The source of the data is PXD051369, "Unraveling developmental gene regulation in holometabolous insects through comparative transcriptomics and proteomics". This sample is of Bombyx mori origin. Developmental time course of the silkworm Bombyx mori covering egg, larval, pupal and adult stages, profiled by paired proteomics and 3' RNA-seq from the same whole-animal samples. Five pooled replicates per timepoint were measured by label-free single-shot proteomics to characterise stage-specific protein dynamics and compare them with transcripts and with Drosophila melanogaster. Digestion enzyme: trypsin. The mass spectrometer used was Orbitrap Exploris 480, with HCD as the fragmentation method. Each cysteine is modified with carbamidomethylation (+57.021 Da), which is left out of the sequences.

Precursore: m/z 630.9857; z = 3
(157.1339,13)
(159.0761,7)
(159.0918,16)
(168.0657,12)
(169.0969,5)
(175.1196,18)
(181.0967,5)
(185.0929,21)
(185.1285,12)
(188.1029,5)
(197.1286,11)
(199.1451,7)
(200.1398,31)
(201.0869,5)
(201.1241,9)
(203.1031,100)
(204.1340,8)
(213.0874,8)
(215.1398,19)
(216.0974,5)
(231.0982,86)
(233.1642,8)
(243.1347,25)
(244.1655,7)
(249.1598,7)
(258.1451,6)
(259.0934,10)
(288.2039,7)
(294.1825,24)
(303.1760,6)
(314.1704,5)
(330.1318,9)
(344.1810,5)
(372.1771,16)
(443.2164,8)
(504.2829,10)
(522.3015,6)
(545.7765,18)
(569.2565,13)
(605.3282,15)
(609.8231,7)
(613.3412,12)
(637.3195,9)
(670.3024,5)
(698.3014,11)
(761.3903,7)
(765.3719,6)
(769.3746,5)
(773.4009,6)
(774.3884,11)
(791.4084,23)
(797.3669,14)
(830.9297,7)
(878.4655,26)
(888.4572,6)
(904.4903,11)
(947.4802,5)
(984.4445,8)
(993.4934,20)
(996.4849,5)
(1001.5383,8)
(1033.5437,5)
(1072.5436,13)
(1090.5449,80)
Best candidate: TEIEEAKPN[+0.9840]GALDEVFK [99%]
Formula: C83H131N19O31 | Theoretical neutral mass: 1889.9258 Da | Precursor error: +5.0 ppm | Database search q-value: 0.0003 | Protein match: 27 kDa glycoprotein (Q8T113) | Residues: 65-81 | Taxon: Bombyx mori | Measured neutral mass: 1889.935 Da
Peak labels:
(157.1339,13) int(AL-28)
(159.0761,7) none
(159.0918,16) none
(168.0657,12) none
(169.0969,5) none
(175.1196,18) none
(181.0967,5) none
(185.0929,21) none
(185.1285,12) int(AL)
(188.1029,5) none
(197.1286,11) y3^2
(199.1451,7) none
(200.1398,31) int(AK)
(201.0869,5) int(EA)
(201.1241,9) none
(203.1031,100) a2
(204.1340,8) none
(213.0874,8) b2-18
(215.1398,19) int(EI-28)
(216.0974,5) none
(231.0982,86) b2
(233.1642,8) none
(243.1347,25) int(EI)
(244.1655,7) none
(249.1598,7) none
(258.1451,6) none
(259.0934,10) int(EE)
(288.2039,7) none
(294.1825,24) y2
(303.1760,6) none
(314.1704,5) none
(330.1318,9) int(EEA)
(344.1810,5) b3
(372.1771,16) int(EIE)
(443.2164,8) int(IEEA)
(504.2829,10) y4-18
(522.3015,6) none
(545.7765,18) y10^2
(569.2565,13) int(PN[+0.9840]GALD)
(605.3282,15) none
(609.8231,7) y11^2
(613.3412,12) none
(637.3195,9) y5
(670.3024,5) none
(698.3014,11) none
(761.3903,7) none
(765.3719,6) y14-18^2
(769.3746,5) none
(773.4009,6) none
(774.3884,11) y14^2
(791.4084,23) none
(797.3669,14) none
(830.9297,7) y15^2
(878.4655,26) y8
(888.4572,6) none
(904.4903,11) none
(947.4802,5) none
(984.4445,8) none
(993.4934,20) y9
(996.4849,5) none
(1001.5383,8) none
(1033.5437,5) none
(1072.5436,13) y10-18
(1090.5449,80) y10